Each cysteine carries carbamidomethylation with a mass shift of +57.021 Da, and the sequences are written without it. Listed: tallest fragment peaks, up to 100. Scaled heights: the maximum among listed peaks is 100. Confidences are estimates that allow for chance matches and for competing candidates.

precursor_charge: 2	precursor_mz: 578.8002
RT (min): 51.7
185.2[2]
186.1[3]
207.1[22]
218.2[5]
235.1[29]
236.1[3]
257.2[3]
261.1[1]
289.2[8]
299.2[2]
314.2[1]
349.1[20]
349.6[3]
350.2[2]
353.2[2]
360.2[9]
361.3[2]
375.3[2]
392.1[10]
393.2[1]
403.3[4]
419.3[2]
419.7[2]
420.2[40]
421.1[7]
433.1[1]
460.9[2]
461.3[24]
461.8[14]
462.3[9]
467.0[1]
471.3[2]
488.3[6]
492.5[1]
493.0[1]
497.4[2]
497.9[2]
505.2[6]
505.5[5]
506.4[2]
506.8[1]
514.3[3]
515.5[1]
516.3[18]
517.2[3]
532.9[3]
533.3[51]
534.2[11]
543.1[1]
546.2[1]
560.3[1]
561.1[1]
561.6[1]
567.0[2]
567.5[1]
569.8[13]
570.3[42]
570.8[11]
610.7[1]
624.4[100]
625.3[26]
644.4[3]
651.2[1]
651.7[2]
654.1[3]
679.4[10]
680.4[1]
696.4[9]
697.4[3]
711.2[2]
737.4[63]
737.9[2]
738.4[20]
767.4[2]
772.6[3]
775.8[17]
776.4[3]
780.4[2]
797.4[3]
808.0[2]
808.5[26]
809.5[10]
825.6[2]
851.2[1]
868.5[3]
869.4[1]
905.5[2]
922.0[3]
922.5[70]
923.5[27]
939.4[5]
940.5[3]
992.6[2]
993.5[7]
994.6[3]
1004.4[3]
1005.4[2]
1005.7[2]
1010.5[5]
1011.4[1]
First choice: YANALYTAAAK - firm, 99%
Modifications: none
Chemical formula: C53H81N13O16
Precursor mass error: -5.7 ppm
Share of listed intensity explained: 78%
Backbone bonds with an ion: 10 of 10
Protein match: ATP synthase subunit 5, mitochondrial (AB1Y20_004323, A0AB34IYH1)
Residues the ladder does not order: none
Annotation:
ion	m/z
y2	218.2
y3	289.2
y4	360.2
y5	461.3
y6	624.4
y7	737.4
y8	808.5
y9	922.5
y9^2	461.8
y10^2	497.4
b2	235.1
b3	349.1
b4	420.2
b5	533.3
b6	696.4
b7	797.4
b8	868.5
b9	939.4
b10	1010.5
y9-NH3	905.5
b4-NH3	403.3
b5-NH3	516.3
b6-NH3	679.4
a2	207.1
a4	392.1
precursor-H2O^2	570.3
y4 iso1	361.3
b4 iso1	421.1
b5-NH3 iso1	517.2
b5 iso1	534.2
y6 iso1	625.3
b6-NH3 iso1	680.4
b6 iso1	697.4
y8 iso1	809.5
b8 iso1	869.4
y9 iso1	923.5
b9 iso1	940.5
b10 iso1	1011.4

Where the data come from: The sample was taken from Prymnesium parvum. Sample details: strain: 12B1; material: lyophilized cell pellet; extract: tryptic peptides (urea/SDS lysate). The sample was digested using trypsin. Recorded with CID fragmentation (instrument: Orbitrap Fusion). The fragment scans are low resolution (about ±0.5 m/z).